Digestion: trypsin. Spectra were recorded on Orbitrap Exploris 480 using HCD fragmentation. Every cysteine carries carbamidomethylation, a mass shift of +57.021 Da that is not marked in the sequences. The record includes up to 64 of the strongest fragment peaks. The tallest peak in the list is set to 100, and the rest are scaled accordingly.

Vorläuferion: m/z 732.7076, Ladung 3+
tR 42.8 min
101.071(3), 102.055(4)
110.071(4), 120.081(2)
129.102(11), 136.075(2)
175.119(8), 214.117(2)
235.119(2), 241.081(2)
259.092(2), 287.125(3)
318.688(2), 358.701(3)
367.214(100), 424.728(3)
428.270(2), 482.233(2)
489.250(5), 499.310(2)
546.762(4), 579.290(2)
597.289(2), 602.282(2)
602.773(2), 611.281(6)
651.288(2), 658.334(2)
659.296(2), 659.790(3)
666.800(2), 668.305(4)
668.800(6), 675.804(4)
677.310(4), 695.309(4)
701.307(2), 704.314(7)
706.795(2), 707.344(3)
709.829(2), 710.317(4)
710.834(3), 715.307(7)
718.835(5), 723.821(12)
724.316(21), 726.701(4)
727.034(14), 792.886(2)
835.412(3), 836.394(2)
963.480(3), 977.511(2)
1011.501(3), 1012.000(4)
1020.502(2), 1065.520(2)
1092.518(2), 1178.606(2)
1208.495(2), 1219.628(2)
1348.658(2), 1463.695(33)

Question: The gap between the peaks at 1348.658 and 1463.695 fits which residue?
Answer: Subtraction gives 115.037, which matches the residue mass of aspartate (D) (115.027).

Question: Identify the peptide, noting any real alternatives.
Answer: VNLERPMHLEEDPHAPRR
P(correct): 0.99

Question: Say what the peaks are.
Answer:
y1 +R	175.119
y3 +PR	428.270
y4 +A	499.310
y5^2+ +H	318.688
y6^2+ +P	367.214
y7^2+ +D	424.728
y13^2+	792.886
b2 +VN	214.117
b8	977.511
b8^2+	489.250
b10 +LE	1219.628
b11 +E	1348.658
b12 +D	1463.695
b17^2+	1011.501
y6-17^2+	358.701
precursor-18^3+	726.701
precursor-17^3+	727.034
internal PH	235.119
internal EE-18	241.081
internal EE	259.092
E immonium	102.055
H immonium	110.071
b17^2+ 13C	1012.000